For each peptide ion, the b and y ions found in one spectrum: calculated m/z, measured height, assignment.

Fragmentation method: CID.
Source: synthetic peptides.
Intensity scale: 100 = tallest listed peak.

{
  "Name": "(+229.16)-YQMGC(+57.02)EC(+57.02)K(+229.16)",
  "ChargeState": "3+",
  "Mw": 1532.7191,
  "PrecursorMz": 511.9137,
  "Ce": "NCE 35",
  "ions": [[268.657, 18, "y2++"], [333.178, 9, "y3++"], [376.276, 80, "y1"], [393.234, 2, "b1"], [413.193, 79, "y4++"], [441.704, 66, "y5++"], [521.292, 79, "b2"], [536.306, 100, "y2"], [571.254, 21, "y7++"], [652.333, 41, "b3"], [665.349, 68, "y3"], [709.354, 39, "b4"], [825.380, 14, "y4"], [869.385, 11, "b5"], [882.401, 14, "y5"], [998.427, 9, "b6"], [1013.442, 2, "y6"]]
}

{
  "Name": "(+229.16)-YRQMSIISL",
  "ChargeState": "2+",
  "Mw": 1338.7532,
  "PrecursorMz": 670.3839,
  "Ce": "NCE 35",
  "ions": [[219.134, 4, "y2"], [332.218, 2, "y3"], [393.234, 2, "b1"], [404.720, 2, "b4++"], [448.237, 12, "b5++"], [474.271, 5, "y8++"], [504.779, 39, "b6++"], [532.334, 2, "y5"], [549.335, 4, "b2"], [561.321, 100, "b7++"], [604.837, 79, "b8++"], [791.433, 1, "y7"], [808.434, 2, "b4"], [895.466, 4, "b5"], [947.534, 3, "y8"], [1008.550, 21, "b6"], [1121.634, 14, "b7"], [1208.666, 1, "b8"]]
}

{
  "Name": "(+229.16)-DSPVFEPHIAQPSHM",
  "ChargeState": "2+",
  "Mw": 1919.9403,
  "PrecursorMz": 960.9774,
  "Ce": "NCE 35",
  "ions": [[287.117, 3, "y2"], [345.197, 14, "b1"], [374.149, 4, "y3"], [432.229, 5, "b2"], [471.202, 34, "y4"], [569.790, 14, "b8++"], [599.261, 2, "y5"], [626.332, 14, "b9++"], [628.350, 10, "b4"], [661.851, 16, "b10++"], [670.298, 25, "y6"], [696.840, 2, "y12++"], [725.880, 38, "b11++"], [745.366, 1, "y13++"], [774.406, 4, "b12++"], [775.419, 20, "b5"], [783.382, 9, "y7"], [788.882, 4, "y14++"], [817.922, 6, "b13++"], [886.452, 63, "b14++"], [904.461, 100, "b6"], [920.441, 13, "y8"], [1001.514, 4, "b7"], [1017.493, 55, "y9"], [1138.573, 23, "b8"], [1146.536, 4, "y10"], [1251.657, 33, "b9"], [1293.604, 9, "y11"], [1322.694, 19, "b10"], [1450.753, 65, "b11"], [1489.726, 8, "y13"], [1547.806, 1, "b12"], [1576.758, 13, "y14"], [1634.838, 2, "b13"]]
}

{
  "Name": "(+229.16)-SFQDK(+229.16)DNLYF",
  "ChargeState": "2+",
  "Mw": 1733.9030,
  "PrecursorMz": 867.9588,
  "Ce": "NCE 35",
  "ions": [[317.202, 3, "b1"], [464.271, 4, "b2"], [532.811, 6, "b5++"], [590.324, 100, "b6++"], [592.329, 7, "b3"], [647.346, 64, "b7++"], [671.304, 1, "y5"], [703.888, 69, "b8++"], [707.356, 57, "b4"], [785.419, 81, "b9++"], [1028.561, 44, "y6"], [1064.614, 2, "b5"], [1143.588, 6, "y7"], [1179.641, 4, "b6"], [1271.647, 3, "y8"], [1293.684, 1, "b7"], [1406.768, 1, "b8"], [1418.715, 5, "y9"]]
}

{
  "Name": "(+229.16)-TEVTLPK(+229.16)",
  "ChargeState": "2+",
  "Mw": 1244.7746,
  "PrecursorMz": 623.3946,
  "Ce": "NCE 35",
  "ions": [[331.218, 9, "b1"], [376.276, 10, "y1"], [460.260, 36, "b2"], [473.328, 100, "y2"], [559.329, 26, "b3"], [586.413, 14, "y3"], [660.377, 28, "b4"], [687.460, 26, "y4"], [773.461, 43, "b5"], [786.529, 20, "y5"], [870.513, 1, "b6"], [915.571, 11, "y6"]]
}

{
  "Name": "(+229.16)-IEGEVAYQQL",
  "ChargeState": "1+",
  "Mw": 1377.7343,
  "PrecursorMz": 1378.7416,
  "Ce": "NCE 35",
  "ions": [[472.297, 15, "b2"], [529.318, 7, "b3"], [658.361, 58, "b4"], [757.429, 65, "b5"], [828.466, 94, "b6"], [907.452, 1, "y8"], [991.530, 83, "b7"], [1036.495, 2, "y9"], [1119.588, 100, "b8"], [1247.647, 91, "b9"]]
}

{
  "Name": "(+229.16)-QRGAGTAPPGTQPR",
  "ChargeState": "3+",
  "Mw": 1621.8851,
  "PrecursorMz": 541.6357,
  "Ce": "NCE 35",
  "ions": [[175.119, 3, "y1"], [272.172, 3, "y2"], [328.180, 10, "y6++"], [376.706, 41, "y7++"], [400.230, 14, "y3"], [436.251, 24, "b7++"], [462.749, 10, "y9++"], [484.777, 21, "b8++"], [491.259, 10, "y10++"], [501.278, 17, "y4"], [514.330, 100, "b2"], [526.778, 48, "y11++"], [533.304, 41, "b9++"], [558.299, 10, "y5"], [571.351, 3, "b3"], [612.338, 7, "b11++"], [633.339, 10, "y13++"], [642.388, 3, "b4"], [655.352, 31, "y6"], [676.368, 21, "b12++"], [724.894, 7, "b13++"], [752.405, 21, "y7"], [800.458, 7, "b6"], [823.442, 7, "y8"], [871.495, 14, "b7"]]
}

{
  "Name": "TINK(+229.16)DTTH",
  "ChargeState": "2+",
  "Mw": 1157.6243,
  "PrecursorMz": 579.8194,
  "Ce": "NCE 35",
  "ions": [[257.124, 9, "y2"], [329.182, 1, "b3"], [343.724, 4, "b4++"], [358.172, 12, "y3"], [401.237, 3, "b5++"], [415.732, 10, "y5++"], [451.761, 18, "b6++"], [472.754, 35, "y6++"], [473.199, 22, "y4"], [502.285, 100, "b7++"], [529.296, 16, "y7++"], [686.440, 9, "b4"], [801.467, 15, "b5"], [830.457, 2, "y5"], [902.514, 16, "b6"], [944.500, 5, "y6"], [1003.562, 22, "b7"]]
}

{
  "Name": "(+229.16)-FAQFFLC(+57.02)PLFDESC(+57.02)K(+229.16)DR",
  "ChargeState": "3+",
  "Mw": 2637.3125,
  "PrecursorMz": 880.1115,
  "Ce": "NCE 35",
  "ions": [[377.239, 14, "b1"], [404.221, 2, "y4++"], [448.276, 30, "b2"], [512.258, 60, "y6++"], [569.772, 5, "y7++"], [576.334, 25, "b3"], [643.306, 8, "y8++"], [647.404, 3, "y3"], [699.848, 2, "y9++"], [723.403, 41, "b4"], [748.374, 43, "y10++"], [807.434, 6, "y4"], [828.390, 27, "y11++"], [870.471, 24, "b5"], [884.932, 2, "y12++"], [894.466, 7, "y5"], [958.466, 22, "y13++"], [983.555, 39, "b6"], [1023.509, 14, "y6"], [1032.000, 31, "y14++"], [1096.029, 11, "y15++"], [1131.548, 40, "y16++"], [1138.536, 14, "y7"], [1143.586, 30, "b7"], [1175.094, 3, "b15++"], [1232.608, 100, "b16++"], [1240.639, 36, "b8"], [1285.604, 12, "y8"], [1353.723, 3, "b9"], [1398.688, 3, "y9"], [1495.741, 21, "y10"], [1500.791, 2, "b10"], [1615.818, 15, "b11"], [1655.772, 4, "y11"], [1744.861, 3, "b12"], [1768.856, 2, "y12"]]
}

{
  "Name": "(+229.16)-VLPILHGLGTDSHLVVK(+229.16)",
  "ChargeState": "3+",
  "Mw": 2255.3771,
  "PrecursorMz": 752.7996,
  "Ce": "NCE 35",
  "ions": [[329.239, 20, "b1"], [344.252, 3, "y4++"], [376.276, 47, "y1"], [412.781, 6, "y5++"], [442.323, 27, "b2"], [451.805, 14, "b6++"], [456.297, 10, "y6++"], [475.344, 66, "y2"], [480.316, 42, "b7++"], [513.811, 4, "y7++"], [536.858, 19, "b8++"], [539.375, 6, "b3"], [564.335, 4, "y8++"], [565.368, 22, "b9++"], [574.413, 95, "y3"], [592.845, 9, "y9++"], [615.892, 18, "b10++"], [649.388, 15, "y10++"], [652.460, 34, "b4"], [673.406, 65, "b11++"], [677.898, 58, "y11++"], [687.497, 67, "y4"], [716.922, 54, "b12++"], [746.428, 7, "y12++"], [765.544, 45, "b5"], [785.451, 66, "b13++"], [802.970, 11, "y13++"], [824.556, 26, "y5"], [841.993, 100, "b14++"], [859.512, 2, "y14++"], [891.527, 70, "b15++"], [902.602, 29, "b6"], [908.038, 47, "y15++"], [911.588, 41, "y6"], [941.062, 40, "b16++"], [959.624, 7, "b7"], [964.580, 28, "y16++"], [1026.615, 12, "y7"], [1072.708, 10, "b8"], [1127.662, 7, "y8"], [1129.729, 6, "b9"], [1184.684, 19, "y9"], [1230.777, 1, "b10"], [1297.768, 3, "y10"], [1345.804, 12, "b11"], [1354.789, 6, "y11"], [1432.836, 3, "b12"]]
}